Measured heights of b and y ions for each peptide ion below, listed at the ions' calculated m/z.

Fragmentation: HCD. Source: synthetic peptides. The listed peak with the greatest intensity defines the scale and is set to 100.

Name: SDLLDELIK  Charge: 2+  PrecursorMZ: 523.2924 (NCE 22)
147.113 18 "y1", 203.066 55 "b2"
260.197 7 "y2", 316.150 60 "b3"
373.281 3 "y3", 422.263 42 "y7 2+"
429.234 15 "b4", 479.776 3 "y8 2+"
502.324 7 "y4", 544.261 3 "b5"
617.350 87 "y5", 673.304 2 "b6"
730.435 100 "y6", 786.388 8 "b7"
843.519 72 "y7", 899.472 6 "b8"
958.546 5 "y8"

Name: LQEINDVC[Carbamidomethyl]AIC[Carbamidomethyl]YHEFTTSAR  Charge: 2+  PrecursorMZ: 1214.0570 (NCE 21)
175.119 23 "y1", 371.193 22 "b3"
434.236 15 "y4", 535.283 41 "y5"
682.352 35 "y6", 713.346 32 "b6"
811.394 32 "y7", 812.415 26 "b7"
948.453 31 "y8", 972.445 21 "b8"
1028.964 20 "y17 2+", 1043.483 15 "b9"
1093.486 38 "y18 2+", 1111.517 27 "y9"
1156.567 23 "b10", 1271.547 100 "y10"
1384.631 24 "y11", 1615.699 49 "y13"
1616.720 41 "b13", 1714.768 24 "y14"

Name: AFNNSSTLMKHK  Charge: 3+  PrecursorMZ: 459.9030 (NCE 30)
147.113 76 "y1", 219.113 42 "b2"
284.172 45 "y2", 412.267 18 "y3"
422.739 5 "y7 2+", 523.277 41 "y9 2+"
543.307 32 "y4", 580.298 100 "y10 2+"
653.832 30 "y11 2+", 656.391 9 "y5"
757.439 22 "y6", 844.471 38 "y7"
931.503 28 "y8"

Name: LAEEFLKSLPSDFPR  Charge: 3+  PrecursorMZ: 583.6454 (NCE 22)
185.128 29 "b2", 272.172 1 "y2"
314.171 7 "b3", 359.680 97 "y6 2+"
416.222 3 "y7 2+", 419.240 7 "y3"
443.214 6 "b4", 459.750 5 "b8 2+"
516.292 8 "b9 2+", 523.785 7 "y9 2+"
534.267 5 "y4", 580.327 11 "y10 2+"
590.282 4 "b5", 621.299 13 "y5"
653.861 17 "y11 2+", 665.848 2 "b12 2+"
703.366 6 "b6", 718.352 100 "y6"
782.904 88 "y13 2+", 818.422 37 "y14 2+"
831.461 4 "b7", 918.493 24 "b8"
1031.577 21 "b9"

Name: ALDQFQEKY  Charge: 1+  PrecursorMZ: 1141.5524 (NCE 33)
185.128 61 "b2", 300.155 55 "b3"
310.176 65 "y2", 428.214 100 "b4"
439.219 32 "y3", 567.277 51 "y4"
575.282 100 "b5", 703.341 58 "b6"
714.346 68 "y5", 832.384 48 "b7"
842.404 33 "y6", 957.431 25 "y7"
960.479 29 "b8", 1070.515 11 "y8"

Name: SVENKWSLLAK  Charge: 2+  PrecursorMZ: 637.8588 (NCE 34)
147.113 100 "y1", 187.108 83 "b2"
218.150 76 "y2", 316.150 15 "b3"
331.234 30 "y3", 444.318 16 "y4"
480.287 15 "y8 2+", 531.350 45 "y5"
544.809 16 "y9 2+", 558.288 11 "b5"
594.343 13 "y10 2+", 717.429 82 "y6"
744.367 13 "b6", 831.400 14 "b7"
845.524 28 "y7", 944.484 21 "b8"
959.567 46 "y8", 1088.610 82 "y9"

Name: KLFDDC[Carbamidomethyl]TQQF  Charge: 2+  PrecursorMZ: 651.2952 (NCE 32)
166.086 100 "y1", 242.186 13 "b2"
294.145 23 "y2", 389.255 15 "b3"
504.282 20 "b4", 523.251 8 "y4"
619.309 33 "b5", 779.339 34 "b6"
880.387 32 "b7", 1008.445 40 "b8"
1136.504 13 "b9"

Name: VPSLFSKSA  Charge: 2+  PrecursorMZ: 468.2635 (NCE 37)
177.087 57 "y2", 197.128 33 "b2"
270.145 3 "y5 2+", 284.160 15 "b3"
305.182 57 "y3", 392.214 70 "y4"
397.245 6 "b4", 418.729 100 "y8 2+"
539.282 74 "y5", 544.313 2 "b5"
652.366 44 "y6", 739.398 83 "y7"
759.440 1 "b7", 836.451 20 "y8"

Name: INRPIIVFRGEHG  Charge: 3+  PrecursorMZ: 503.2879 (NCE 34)
213.098 12 "y2", 228.134 3 "b2"
297.690 3 "b5 2+", 351.670 3 "y6 2+"
354.232 4 "b6 2+", 384.235 10 "b3"
401.204 3 "y7 2+", 555.351 3 "b9 2+"
562.814 9 "y10 2+", 594.372 27 "b5"
640.865 3 "y11 2+", 648.383 100 "b11 2+"
697.886 16 "y12 2+", 702.332 18 "y6"
707.456 19 "b6", 801.400 19 "y7"
914.484 6 "y8", 1124.621 3 "y10"

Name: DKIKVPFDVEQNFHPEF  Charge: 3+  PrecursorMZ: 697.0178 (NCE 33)
166.086 100 "y1", 244.129 44 "b2"
295.129 7 "y2", 341.218 8 "b6 2+"
357.213 41 "b3", 392.182 96 "y3"
414.753 23 "b7 2+", 472.266 59 "b8 2+"
485.308 14 "b4", 521.800 14 "b9 2+"
529.241 34 "y4", 584.377 58 "b5"
586.322 6 "b10 2+", 676.309 14 "y5"
753.338 16 "y12 2+", 790.352 30 "y6"
828.498 10 "b7", 918.410 23 "y7"
943.525 34 "b8", 1042.593 11 "b9"
1047.453 35 "y8", 1146.521 10 "y9"
1171.636 7 "b10"

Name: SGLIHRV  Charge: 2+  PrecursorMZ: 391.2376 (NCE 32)
118.086 6 "y1", 145.061 10 "b2"
258.145 18 "b3", 262.669 18 "y4 2+"
274.187 17 "y2", 319.211 4 "y5 2+"
332.698 3 "b6 2+", 347.722 11 "y6 2+"
411.246 100 "y3", 524.330 85 "y4"
637.414 20 "y5", 694.436 12 "y6"